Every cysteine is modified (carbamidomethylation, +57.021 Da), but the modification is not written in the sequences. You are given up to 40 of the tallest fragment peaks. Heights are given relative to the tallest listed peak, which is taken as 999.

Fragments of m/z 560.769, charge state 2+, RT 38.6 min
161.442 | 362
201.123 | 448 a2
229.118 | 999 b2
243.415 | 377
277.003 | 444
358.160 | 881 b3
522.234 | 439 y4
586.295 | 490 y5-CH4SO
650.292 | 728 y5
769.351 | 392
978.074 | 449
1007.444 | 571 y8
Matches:
1) IDEIQAEM(ox)R (prob. 0.99)
Modifications: oxidation on M8 | Calculated mass: 1119.5230 Da | Backbone bonds with an ion: 5 of 8 | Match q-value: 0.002 | Precursor neutral mass: 1119.523 Da

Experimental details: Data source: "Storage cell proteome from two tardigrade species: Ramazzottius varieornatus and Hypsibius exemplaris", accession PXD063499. Species listed for the study: Ramazzottius varieornatus and Hypsibius exemplaris. The sample: material: storage cells; treatment: starved 48 h. Digested with trypsin. Spectra were acquired by HCD fragmentation; the instrument was Orbitrap Exploris 480.